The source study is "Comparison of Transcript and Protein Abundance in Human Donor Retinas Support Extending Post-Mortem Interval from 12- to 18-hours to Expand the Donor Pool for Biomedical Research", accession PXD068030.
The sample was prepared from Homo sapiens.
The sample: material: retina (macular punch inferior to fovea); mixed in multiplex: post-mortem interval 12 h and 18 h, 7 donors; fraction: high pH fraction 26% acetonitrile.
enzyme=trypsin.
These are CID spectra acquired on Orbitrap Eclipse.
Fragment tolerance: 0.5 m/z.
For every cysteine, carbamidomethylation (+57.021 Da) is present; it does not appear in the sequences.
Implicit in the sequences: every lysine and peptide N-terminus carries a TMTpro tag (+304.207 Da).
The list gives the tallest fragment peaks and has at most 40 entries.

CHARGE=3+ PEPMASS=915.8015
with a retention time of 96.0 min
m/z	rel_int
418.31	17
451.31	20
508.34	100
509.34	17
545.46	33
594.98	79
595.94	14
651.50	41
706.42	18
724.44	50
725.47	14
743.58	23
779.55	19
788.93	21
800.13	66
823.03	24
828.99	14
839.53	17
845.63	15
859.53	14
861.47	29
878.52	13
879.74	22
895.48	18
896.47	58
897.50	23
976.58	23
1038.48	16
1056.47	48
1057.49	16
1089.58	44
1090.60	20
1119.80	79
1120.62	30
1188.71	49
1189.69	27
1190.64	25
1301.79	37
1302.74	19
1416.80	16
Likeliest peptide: ISAEGVDIVLDCLCGDN(deam)TGK, highly likely, 95%
Monoisotopic mass: 2744.3858 Da
Error: -1.1 ppm
Matched intensity: 81%
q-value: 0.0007
Protein match: Synaptic vesicle membrane protein VAT-1 homolog-like (VAT1L, Q9HCJ6)
Location: 242-261
Protein's organism: Homo sapiens
Interpreted peaks: b1 at 418.31 | y1 at 451.31 | y2 at 508.34 | y2+i at 509.34 | b8²⁺ at 545.46 | b9²⁺ at 594.98 | b10²⁺ at 651.50 | y4-H2O at 706.42 | y4 at 724.44 | y4+i at 725.47 | y11²⁺ at 779.55 | b12²⁺ at 788.93 | y12²⁺ at 828.99 | y5 at 839.53 | b13²⁺ at 845.63 | b6 at 861.47 | y6-H2O at 878.52 | y6 at 896.47 | y6+i at 897.50 | b7 at 976.58 | y7-H2O at 1038.48 | y7 at 1056.47 | y7+i at 1057.49 | b8 at 1089.58 | b8+i at 1090.60 | b18²⁺ at 1119.80 | b9 at 1188.71 | b9+i at 1189.69 | b10 at 1301.79 | b10+i at 1302.74 | b11 at 1416.80